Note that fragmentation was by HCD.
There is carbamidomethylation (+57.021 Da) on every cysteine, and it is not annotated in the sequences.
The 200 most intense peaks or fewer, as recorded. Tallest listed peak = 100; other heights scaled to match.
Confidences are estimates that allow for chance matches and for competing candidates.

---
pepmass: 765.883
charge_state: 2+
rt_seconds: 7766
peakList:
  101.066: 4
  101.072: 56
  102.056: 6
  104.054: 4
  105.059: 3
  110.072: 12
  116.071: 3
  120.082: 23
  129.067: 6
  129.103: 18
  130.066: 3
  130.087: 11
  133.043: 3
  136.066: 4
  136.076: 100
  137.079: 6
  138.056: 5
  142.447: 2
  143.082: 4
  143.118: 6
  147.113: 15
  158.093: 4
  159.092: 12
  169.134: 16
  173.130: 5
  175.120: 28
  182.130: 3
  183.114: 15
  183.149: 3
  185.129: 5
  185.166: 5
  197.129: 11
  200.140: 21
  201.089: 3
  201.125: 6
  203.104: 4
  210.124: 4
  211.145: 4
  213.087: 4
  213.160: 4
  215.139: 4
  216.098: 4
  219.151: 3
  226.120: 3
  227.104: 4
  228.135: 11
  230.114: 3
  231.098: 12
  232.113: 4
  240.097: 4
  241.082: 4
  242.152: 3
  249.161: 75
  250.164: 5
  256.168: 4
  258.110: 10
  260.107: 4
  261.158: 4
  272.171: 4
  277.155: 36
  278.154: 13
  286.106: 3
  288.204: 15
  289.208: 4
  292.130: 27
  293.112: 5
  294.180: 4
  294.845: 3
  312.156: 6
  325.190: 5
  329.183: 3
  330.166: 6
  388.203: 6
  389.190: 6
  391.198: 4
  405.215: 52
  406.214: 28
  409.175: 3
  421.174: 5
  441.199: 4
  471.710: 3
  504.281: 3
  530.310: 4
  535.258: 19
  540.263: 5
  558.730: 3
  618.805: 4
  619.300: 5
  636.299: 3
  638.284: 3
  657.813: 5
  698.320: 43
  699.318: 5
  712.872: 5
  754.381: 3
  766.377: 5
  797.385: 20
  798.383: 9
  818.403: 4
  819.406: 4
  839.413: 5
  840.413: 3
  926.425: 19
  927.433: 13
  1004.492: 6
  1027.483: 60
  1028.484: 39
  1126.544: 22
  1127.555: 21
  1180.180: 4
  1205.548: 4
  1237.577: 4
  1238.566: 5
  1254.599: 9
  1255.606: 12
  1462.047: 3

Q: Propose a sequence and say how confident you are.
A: LYQVTEVYEQMK
Match probability: 99%
Next best: none

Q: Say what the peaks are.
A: immonium Q at 101.07, immonium E at 102.06, immonium M at 104.05, y1-H2O at 129.10, y1-NH3 at 130.09, immonium Y at 136.08, immonium Y 13C at 137.08, y1 at 147.11, VT-CO internal at 173.13, VT-H2O internal at 183.11, QV-CO internal at 200.14, VT internal at 201.13, TE-CO internal at 203.10, TE-H2O internal at 213.09, QV internal at 228.14, EQ-CO internal at 230.11, TE internal at 231.10, QM-CO internal at 232.11, EQ-H2O internal at 240.10, a2 at 249.16, a2 13C at 250.16, EQ internal at 258.11, QM internal at 260.11, b2 at 277.16, y2 at 278.15, YQ internal at 292.13, YE internal at 293.11, VTE-H2O internal at 312.16, QVT internal at 329.18, VTE internal at 330.17, y3-H2O at 388.20, y3-NH3 at 389.19, YQV internal at 391.20, b3 at 405.22, YEQ internal at 421.17, b4 at 504.28, y4 at 535.26, y10-H2O++ at 618.81, y10-NH3++ at 619.30, y5 at 698.32, y5 13C at 699.32, y6 at 797.39, y6 13C at 798.38, y7 at 926.43, y7 13C at 927.43, y8 at 1027.48, y8 13C at 1028.48, y9 at 1126.54, y9 13C at 1127.56, y10-NH3 at 1237.58, y10 at 1254.60, y10 13C at 1255.61